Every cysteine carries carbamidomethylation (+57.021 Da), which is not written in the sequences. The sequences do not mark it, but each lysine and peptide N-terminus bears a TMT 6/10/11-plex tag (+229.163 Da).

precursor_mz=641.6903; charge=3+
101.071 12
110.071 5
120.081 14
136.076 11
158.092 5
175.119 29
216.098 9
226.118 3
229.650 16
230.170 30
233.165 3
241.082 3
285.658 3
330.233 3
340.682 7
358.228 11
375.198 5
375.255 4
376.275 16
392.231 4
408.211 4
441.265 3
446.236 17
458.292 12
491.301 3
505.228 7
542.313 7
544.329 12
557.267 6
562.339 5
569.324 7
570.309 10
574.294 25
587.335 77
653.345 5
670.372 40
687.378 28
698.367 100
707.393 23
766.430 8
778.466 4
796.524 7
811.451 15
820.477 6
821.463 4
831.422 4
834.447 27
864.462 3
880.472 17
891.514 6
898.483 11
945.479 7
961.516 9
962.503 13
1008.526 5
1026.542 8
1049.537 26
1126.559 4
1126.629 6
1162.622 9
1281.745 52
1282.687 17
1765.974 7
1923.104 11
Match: SGVAYIAAPSGSAADK
Probability: 90%
Modifications: only the fixed ones | Elemental formula: C79[13C]8H141N19[15N]2O27 | Monoisotopic mass: 1922.0515 Da | Precursor error: -1.3 ppm | Explained intensity: 14% | Bond coverage: 9 of 15 | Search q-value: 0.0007 | Protein: Bifunctional purine biosynthesis protein ATIC (ATIC, P31939) | Location: 554-569 | Neutral mass: 1922.049 Da | Order taken from the database: S1-A4, S10-A13
Fragment ions: 230.170 = cleaved tag; 707.393 = b5; 376.275 = y1; 544.329 = b4; 136.076 = Imm-Y; 961.516 = y8; 820.477 = b6; 891.514 = b7; 562.339 = y3; 491.301 = y2; 864.462 = y7

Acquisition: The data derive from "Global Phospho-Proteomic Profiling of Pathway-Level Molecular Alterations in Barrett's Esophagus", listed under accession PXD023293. The biological source of the sample is Homo sapiens. Sample conditions: material: esophageal biopsy; multiplexed: Barrett's esophagus, paired adjacent normal and non-Barrett's control biopsies. Digestion: trypsin. Instrument for these spectra: Q Exactive HF-X. Charge deconvolution was applied to those fragments whose charge was readable.